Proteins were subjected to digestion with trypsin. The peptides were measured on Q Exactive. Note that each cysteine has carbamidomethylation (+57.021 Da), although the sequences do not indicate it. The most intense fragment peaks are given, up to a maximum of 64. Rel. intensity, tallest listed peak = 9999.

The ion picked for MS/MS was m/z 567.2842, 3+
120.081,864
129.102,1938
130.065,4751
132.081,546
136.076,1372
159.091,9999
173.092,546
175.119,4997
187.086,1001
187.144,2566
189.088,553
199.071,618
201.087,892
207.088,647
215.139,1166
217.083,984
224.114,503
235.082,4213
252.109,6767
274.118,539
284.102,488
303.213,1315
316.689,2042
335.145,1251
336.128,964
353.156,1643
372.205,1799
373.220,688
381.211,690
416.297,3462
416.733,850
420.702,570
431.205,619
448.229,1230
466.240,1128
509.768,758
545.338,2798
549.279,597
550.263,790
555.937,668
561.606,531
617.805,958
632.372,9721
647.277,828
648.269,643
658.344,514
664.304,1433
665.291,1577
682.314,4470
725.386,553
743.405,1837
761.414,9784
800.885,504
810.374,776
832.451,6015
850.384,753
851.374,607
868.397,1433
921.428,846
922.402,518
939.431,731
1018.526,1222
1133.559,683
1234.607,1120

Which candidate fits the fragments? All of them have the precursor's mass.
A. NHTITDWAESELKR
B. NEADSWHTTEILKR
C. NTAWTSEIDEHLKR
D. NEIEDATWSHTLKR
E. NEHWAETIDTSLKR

Option: A; peptide: NHTITDWAESELKR.

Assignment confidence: confident, 99%
Fragment matches:
* 159.091 = imm W
* 761.414 = y6
* 632.372 = y5
* 252.109 = b2
* 832.451 = y7
* 175.119 = y1
* 682.314 = b6
* 235.082 = b2-NH3
* 416.297 = y3
* 545.338 = y4
* 187.144 = int(TI-CO)
* 316.689 = y5++
* 743.405 = y6-H2O
* 372.205 = y6-H2O++
* 353.156 = b3
* 665.291 = b6-NH3
* 664.304 = b6-H2O
* 868.397 = b7
* 303.213 = y2
* 335.145 = b3-H2O
* 448.229 = b4-H2O
* 1018.526 = y8
* 215.139 = int(TI)
* 466.240 = b4
* 1234.607 = y10
* 217.083 = int(TD)
* 336.128 = b3-NH3
* 617.805 = y10++
* 201.087 = int(AE)
* 416.733 = y7++
* 921.428 = b8-H2O
* 550.263 = b5-NH3
* 509.768 = y8++
* 850.384 = b7-H2O
* 939.431 = b8
* 381.211 = y6++
* 1133.559 = y9
* 199.071 = int(TD-H2O)
* 851.374 = b7-NH3
* 549.279 = b5-H2O
* 189.088 = int(TD-CO)
* 173.092 = int(AE-CO)
* 561.606 = precursor-NH3+++
* 922.402 = b8-NH3
* 224.114 = a2